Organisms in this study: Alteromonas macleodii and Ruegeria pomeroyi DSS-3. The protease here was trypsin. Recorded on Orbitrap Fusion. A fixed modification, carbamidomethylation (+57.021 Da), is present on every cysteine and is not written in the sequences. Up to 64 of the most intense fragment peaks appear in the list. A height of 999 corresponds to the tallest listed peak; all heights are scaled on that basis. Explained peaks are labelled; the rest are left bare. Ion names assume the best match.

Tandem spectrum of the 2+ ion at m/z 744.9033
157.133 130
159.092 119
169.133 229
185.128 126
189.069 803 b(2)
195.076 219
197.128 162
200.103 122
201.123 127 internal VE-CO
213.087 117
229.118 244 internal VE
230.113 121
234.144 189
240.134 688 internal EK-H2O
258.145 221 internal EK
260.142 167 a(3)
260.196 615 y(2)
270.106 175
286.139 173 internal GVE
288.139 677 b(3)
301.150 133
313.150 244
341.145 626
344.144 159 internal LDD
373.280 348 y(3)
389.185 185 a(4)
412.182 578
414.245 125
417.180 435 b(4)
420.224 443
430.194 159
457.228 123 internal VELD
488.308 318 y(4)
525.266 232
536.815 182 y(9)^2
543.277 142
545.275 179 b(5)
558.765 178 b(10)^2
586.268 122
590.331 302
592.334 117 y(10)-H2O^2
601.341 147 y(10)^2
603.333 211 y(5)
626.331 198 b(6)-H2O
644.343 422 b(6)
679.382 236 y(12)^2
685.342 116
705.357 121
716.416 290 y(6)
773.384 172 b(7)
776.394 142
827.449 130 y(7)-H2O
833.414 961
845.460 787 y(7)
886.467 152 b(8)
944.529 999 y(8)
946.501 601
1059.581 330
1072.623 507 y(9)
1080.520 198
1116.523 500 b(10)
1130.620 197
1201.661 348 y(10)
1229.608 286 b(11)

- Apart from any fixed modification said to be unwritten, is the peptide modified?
  None.

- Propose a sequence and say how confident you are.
  MGVEKVELDDLLK
Confidence: firm

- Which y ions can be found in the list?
  y2, y3, y4, y5, y6, y7, y8, y9, y10 and y12.

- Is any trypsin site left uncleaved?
  The chain stayed uncut after K5, which makes 1.